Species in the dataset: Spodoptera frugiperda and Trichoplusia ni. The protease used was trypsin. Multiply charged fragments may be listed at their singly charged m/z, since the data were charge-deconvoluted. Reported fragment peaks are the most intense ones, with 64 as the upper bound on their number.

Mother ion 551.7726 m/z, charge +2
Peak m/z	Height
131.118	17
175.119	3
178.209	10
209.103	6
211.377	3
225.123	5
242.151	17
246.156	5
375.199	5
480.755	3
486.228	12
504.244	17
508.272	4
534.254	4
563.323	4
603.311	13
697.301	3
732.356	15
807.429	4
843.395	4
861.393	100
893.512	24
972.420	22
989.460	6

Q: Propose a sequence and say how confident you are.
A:
1. LQEEVEEAR (confidence 0.99)

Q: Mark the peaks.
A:
| m/z | ion |
|---|---|
| 175.119 | y1 |
| 225.123 | b2-NH3 |
| 242.151 | b2 |
| 246.156 | y2 |
| 375.199 | y3 |
| 486.228 | y4-H2O |
| 504.244 | y4 |
| 603.311 | y5 |
| 732.356 | y6 |
| 843.395 | y7-H2O |
| 861.393 | y7 |
| 972.420 | y8-NH3 |
| 989.460 | y8 |

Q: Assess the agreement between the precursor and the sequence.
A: The calculated value is m/z 551.7724, and the resulting error is +0.4 ppm.

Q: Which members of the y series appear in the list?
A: y1, y2, y3, y4, y5, y6, y7 and y8.

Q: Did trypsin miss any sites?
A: None.